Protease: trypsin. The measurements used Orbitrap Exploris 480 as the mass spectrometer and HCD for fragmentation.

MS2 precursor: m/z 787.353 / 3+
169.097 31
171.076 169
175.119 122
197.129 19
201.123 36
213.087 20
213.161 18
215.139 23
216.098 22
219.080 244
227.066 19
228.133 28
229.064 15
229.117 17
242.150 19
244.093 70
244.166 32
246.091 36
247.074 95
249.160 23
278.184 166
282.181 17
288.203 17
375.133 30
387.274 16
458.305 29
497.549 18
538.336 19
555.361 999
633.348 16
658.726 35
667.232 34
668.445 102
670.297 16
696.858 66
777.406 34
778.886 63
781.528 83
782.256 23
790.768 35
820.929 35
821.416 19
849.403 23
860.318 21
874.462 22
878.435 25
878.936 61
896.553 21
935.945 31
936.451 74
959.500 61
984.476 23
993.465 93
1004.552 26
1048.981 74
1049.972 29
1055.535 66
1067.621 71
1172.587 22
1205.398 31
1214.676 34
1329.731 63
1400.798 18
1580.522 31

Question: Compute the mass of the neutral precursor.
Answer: 2359.037 Da [(m/z − 1.00728) × 3].

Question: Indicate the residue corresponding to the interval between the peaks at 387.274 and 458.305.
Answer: A residue mass of 71.037, that of alanine (A), matches the observed gap of 71.031.

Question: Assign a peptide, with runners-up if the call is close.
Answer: DMQDDN(deam)SSHDFGNDLIPAIVR
Match probability: 95%

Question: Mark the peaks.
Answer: y1 at 175.119, y3 at 387.274, y4 at 458.305, y5 at 555.361, y5++ at 278.184, y6 at 668.445, y7 at 781.528, y8 at 896.553, y10 at 1067.621, y14++ at 777.406, y15++ at 820.929, y16++ at 878.435, y17++ at 935.945, y18++ at 993.465, b2 at 247.074, b3 at 375.133, y5-NH3 at 538.336, y19-NH3++ at 1048.981, b2-H2O at 229.064, a2 at 219.080, internal-PA at 169.097, internal-DL-CO at 201.123, internal-IV at 213.161, internal-QD-CO at 216.098, internal-DL at 229.117, internal-QD at 244.093, internal-IPA at 282.181

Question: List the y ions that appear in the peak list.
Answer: y1, y3, y4, y5, y6, y7, y8, y10, y14, y15, y16, y17 and y18.

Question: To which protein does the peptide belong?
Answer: Glucose-1-phosphate adenylyltransferase (glgC, A1BAE7), residues 222 to 242.